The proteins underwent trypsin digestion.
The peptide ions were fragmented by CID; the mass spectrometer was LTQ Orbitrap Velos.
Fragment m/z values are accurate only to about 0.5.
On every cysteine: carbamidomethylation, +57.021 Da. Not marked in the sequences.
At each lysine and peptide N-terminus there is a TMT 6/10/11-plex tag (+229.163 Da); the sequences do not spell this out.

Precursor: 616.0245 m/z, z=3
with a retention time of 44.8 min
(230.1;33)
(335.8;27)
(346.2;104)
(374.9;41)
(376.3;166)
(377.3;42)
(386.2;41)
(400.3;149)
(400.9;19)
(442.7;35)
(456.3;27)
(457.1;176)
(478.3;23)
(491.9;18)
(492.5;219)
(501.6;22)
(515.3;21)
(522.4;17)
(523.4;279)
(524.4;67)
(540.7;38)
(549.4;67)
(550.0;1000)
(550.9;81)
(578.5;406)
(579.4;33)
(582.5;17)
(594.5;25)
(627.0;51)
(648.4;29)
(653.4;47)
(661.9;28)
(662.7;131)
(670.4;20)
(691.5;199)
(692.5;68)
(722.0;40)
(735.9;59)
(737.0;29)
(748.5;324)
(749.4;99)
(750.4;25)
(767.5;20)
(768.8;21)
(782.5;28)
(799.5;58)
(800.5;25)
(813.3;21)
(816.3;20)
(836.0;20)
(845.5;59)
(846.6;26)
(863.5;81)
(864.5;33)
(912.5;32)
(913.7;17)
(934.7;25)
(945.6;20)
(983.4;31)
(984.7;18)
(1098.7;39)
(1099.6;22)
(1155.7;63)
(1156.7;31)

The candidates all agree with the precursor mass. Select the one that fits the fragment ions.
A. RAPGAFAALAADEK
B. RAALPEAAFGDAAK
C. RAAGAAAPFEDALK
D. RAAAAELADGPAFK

RAAAAELADGPAFK, labeled D.

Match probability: 0.99
Assignments:
* 550.0 = b9²⁺
* 578.5 = b10²⁺
* 748.5 = y5
* 523.4 = y2
* 492.5 = b8²⁺
* 691.5 = y4
* 457.1 = b7²⁺
* 376.3 = y1
* 400.3 = b6²⁺
* 662.7 = b12²⁺
* 346.2 = y4²⁺
* 749.4 = y5 iso1
* 863.5 = y6
* 692.5 = y4 iso1
* 1155.7 = b10
* 735.9 = b13²⁺
* 845.5 = y6-H2O
* 799.5 = b6
* 627.0 = b11²⁺
* 377.3 = y1 iso1
* 386.2 = b1
* 1098.7 = b9
* 864.5 = y6 iso1
* 912.5 = b7
* 1156.7 = b10 iso1
* 782.5 = b6-NH3
* 335.8 = b5²⁺
* 846.6 = y6-H2O iso1
* 594.5 = y3
* 800.5 = b6 iso1
* 1099.6 = b9 iso1
* 670.4 = b5
* 913.7 = b7 iso1